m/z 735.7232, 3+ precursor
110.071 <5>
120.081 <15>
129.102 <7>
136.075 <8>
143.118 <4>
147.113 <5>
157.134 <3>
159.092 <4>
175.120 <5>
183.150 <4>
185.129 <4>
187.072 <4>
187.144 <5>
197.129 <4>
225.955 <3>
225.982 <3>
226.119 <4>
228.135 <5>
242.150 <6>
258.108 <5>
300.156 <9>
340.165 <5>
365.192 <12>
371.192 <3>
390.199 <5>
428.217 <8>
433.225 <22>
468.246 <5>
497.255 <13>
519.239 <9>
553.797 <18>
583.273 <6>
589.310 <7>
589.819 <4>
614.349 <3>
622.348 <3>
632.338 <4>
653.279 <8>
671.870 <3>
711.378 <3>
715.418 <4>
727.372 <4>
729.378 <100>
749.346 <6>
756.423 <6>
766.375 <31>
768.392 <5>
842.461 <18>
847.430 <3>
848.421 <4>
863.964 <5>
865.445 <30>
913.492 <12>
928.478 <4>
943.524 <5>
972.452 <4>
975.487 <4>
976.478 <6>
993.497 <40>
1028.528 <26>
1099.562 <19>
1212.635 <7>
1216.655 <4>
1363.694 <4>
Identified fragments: 729.378 y6 | 993.497 b9 | 766.375 b7 | 865.445 b8 | 1028.528 y9 | 1099.562 y10 | 842.461 y7 | 913.492 y8 | 365.192 y6²⁺ | 300.156 int LAD | 519.239 y4 | 653.279 b6 | 428.217 int QLAD | 1212.635 y11 | 129.102 y1-H2O | 583.273 int PIEQD | 242.150 int QL | 749.346 b7-NH3 | 976.478 b9-NH3 | 228.135 int VQ | 147.113 y1 | 340.165 b3 | 390.199 y3 | 468.246 int PIEQ | 258.108 int EQ | 185.129 int LA | 848.421 b8-NH3 | 187.072 int AD | 226.119 int PQ | 1363.694 b13 | 975.487 b9-H2O | 711.378 y6-H2O | 371.192 int IEQ | 847.430 b8-H2O | 157.134 int LA-CO
Likeliest peptide: NPQPSELVQLADALPIEQDK [90%]
PTMs: none
Chemical formula: C96H157N25O34
Backbone bonds with an ion: 13 of 19
Order not shown by the fragments: N1-Q3, P4-E6, P15-I16, Q18-D19

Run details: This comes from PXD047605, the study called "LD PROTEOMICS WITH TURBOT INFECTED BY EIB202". The sample is from Scophthalmus maximus. Liver homogenised in sucrose buffer, lipid droplets purified by ultracentrifugation and washing, proteins extracted; 4D label-free LC-MS/MS on Q Exactive HF. Sample conditions: material: liver lipid droplets; time: 48 hours post-injection; treatment: PBS injection (control). The sample was digested using trypsin. Spectra were recorded on Q Exactive HF using HCD fragmentation.